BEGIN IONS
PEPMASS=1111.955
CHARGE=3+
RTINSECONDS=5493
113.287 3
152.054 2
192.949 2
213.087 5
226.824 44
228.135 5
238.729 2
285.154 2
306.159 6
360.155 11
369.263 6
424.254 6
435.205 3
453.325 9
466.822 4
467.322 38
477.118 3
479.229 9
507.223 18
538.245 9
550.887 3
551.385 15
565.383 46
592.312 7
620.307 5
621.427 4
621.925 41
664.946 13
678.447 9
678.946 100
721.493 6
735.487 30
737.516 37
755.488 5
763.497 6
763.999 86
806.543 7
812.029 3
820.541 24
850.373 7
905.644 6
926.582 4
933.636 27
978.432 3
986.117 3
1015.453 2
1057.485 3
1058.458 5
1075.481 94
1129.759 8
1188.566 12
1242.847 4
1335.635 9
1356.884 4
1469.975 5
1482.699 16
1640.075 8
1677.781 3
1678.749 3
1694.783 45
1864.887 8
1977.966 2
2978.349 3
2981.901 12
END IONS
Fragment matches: 306.16 [y2 +MR]; 435.21 [y3 +E]; 850.37 [y7]; 978.43 [y8 +Q]; 1075.48 [y9 +P]; 538.25 [y9 2+]; 1188.57 [y10 +I]; 1335.64 [y11 +F]; 1482.70 [y12 +F]; 1694.78 [y14 +PD]; 1864.89 [y16 +GL]; 1977.97 [y17 +I]; 737.52 [b1 +(tmtpro)-K(tmtpro)]; 369.26 [b1 2+]; 933.64 [b3 +PV]; 467.32 [b3 2+]; 1129.76 [b5 +PV]; 565.38 [b5 2+]; 1242.85 [b6 +L]; 621.93 [b6 2+]; 1356.88 [b7 +N]; 678.95 [b7 2+]; 1469.98 [b8 +I]; 735.49 [b8 2+]; 764.00 [b9 2+ +G]; 1640.08 [b10 +L]; 820.54 [b10 2+]; 926.58 [b12 2+ +PD]; 1058.46 [y9-NH3]; 755.49 [b9-NH3 2+]; 812.03 [b10-NH3 2+]; 905.64 [a3]; 213.09 [PD internal]; 228.14 [LN internal]; 285.15 [NIG internal]; 360.16 [PDF internal]; 424.25 [PVLN internal]; 507.22 [PDFF internal]; 620.31 [PDFFI internal]
Match: (tmtpro)-K(tmtpro)PVPVLNIGLPDFFIPQGTQEEMR 99%
Modifications: a TMTpro tag on the N-terminus and a TMTpro tag on K1
Chemical formula: C141[13C]14H247N33[15N]4O41S
Bonds covered: 16 of 23
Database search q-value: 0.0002
Observed mass: 3332.843 Da

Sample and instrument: Peptides were produced with trypsin as the protease. Data were collected on Orbitrap Fusion Lumos.